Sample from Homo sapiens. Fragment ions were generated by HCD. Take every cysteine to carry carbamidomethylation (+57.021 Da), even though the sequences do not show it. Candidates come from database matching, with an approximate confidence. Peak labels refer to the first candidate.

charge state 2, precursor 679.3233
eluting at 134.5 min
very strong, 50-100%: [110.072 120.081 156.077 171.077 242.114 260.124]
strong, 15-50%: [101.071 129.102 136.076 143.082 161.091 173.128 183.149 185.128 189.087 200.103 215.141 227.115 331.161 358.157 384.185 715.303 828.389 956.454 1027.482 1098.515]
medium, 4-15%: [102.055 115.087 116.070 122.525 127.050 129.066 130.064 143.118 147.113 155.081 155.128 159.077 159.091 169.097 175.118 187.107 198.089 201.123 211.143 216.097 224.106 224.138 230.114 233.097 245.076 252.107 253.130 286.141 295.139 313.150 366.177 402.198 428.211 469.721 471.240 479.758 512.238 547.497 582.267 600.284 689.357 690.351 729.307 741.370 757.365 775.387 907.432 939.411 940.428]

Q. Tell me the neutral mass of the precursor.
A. First m/z − 1.00728, then × 2: 1356.632 Da.

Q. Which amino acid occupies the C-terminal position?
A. Histidine (H)

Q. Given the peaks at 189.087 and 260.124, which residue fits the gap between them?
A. The distance between the peaks is 71.037, which fits the residue mass of alanine (A), 71.037.

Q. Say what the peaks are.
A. 156.077 y_1 | 242.114 b_3-H2O | 171.077 b_2-H2O | 260.124 b_3 | 110.072 imm H | 227.115 y_2 | 358.157 y_3 | 828.389 y_7 | 715.303 y_6 | 1027.482 y_9 | 143.082 internal AA | 101.071 imm Q | 189.087 b_2 | 956.454 y_8 | 1098.515 y_10 | 331.161 b_4 | 200.103 internal AQ | 161.091 a_2 | 384.185 b_5-H2O | 939.411 y_8-NH3 | 471.240 y_4 | 102.055 imm E | 313.150 b_4-H2O | 245.076 internal DE | 582.267 y_5-H2O | 600.284 y_5 | 115.087 internal AA-CO | 230.114 internal SAA | 159.077 internal SA | 512.238 b_6-H2O | 402.198 b_5 | 428.211 internal AQLD | 469.721 y_8-H2O^2

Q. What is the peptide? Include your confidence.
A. TSAAAQLDELMAH - almost certain

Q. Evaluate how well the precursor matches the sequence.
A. We calculate m/z 679.3245, so the error is -1.7 ppm.

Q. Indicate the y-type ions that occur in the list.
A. y1, y2, y3, y4, y5, y6, y7, y8, y9 and y10.

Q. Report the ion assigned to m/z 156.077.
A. m/z 156.077 is identified as y_1, representing the last residue (H), charge 1+.